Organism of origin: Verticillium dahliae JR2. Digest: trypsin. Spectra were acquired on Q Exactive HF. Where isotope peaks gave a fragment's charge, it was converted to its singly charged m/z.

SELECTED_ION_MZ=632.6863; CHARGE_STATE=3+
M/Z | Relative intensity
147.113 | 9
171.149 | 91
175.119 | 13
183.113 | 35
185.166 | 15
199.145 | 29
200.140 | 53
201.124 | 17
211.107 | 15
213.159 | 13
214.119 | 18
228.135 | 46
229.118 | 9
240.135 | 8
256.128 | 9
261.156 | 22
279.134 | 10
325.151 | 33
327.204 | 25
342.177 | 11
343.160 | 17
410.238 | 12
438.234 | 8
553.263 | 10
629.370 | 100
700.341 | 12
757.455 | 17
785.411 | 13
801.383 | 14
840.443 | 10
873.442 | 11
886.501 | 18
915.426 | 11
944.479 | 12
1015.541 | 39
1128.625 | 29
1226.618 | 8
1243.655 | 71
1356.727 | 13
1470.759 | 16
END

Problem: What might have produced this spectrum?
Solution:
1. VVQVNIDLEEKPGTINK | firm

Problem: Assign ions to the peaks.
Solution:
147.113 y1
261.156 y2
629.370 y6
757.455 y7
886.501 y8
1015.541 y9
1128.625 y10
1243.655 y11
1356.727 y12
199.145 b2
327.204 b3
1226.618 y11-NH3
840.443 y15-H2O^2+
171.149 a2
200.140 int(VQ-CO)
201.124 int(ID-CO)
214.119 int(VN)
228.135 int(VQ)
229.118 int(ID)
256.128 int(PGT)
342.177 int(QVN)
343.160 int(NID)

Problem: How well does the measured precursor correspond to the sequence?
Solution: Referenced to the computed m/z of 632.6861, the error is +0.4 ppm.

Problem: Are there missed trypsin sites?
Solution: It has none.

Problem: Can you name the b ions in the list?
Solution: b2 and b3.

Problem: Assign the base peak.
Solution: m/z 629.370 is y6: the last 6 residues (PGTINK), charge 1+.